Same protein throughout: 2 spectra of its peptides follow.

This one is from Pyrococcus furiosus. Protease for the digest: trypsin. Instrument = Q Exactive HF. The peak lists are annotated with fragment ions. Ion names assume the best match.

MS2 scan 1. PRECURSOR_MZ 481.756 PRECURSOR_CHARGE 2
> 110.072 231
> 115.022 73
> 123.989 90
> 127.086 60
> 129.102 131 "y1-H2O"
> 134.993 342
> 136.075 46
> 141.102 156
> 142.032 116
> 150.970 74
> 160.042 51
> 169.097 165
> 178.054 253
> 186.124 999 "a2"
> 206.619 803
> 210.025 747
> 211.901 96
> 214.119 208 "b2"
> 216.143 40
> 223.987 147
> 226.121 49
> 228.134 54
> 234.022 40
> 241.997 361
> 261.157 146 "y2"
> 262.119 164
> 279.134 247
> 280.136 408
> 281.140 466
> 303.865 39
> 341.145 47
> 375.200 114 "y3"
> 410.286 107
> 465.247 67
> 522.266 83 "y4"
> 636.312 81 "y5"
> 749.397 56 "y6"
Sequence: NVINFNNK
How sure: very high

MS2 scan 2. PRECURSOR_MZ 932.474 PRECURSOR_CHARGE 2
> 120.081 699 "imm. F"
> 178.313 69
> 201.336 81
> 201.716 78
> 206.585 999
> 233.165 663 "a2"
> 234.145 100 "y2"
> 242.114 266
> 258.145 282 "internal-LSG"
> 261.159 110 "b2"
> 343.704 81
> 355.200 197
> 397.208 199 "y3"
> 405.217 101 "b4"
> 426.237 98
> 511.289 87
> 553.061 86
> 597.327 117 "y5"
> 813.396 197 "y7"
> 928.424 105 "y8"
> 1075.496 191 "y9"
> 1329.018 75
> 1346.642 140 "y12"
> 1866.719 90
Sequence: FLSGLTAVFDSESIYSK
How sure: very high

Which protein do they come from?
Fe-S cluster assembly protein SufB (sufB, A0A5C0XPR0).

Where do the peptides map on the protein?
FLSGLTAVFDSESIYSK (123-139), NVINFNNK (275-282).

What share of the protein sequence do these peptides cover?
covered=25; length=475 residues; coverage=5%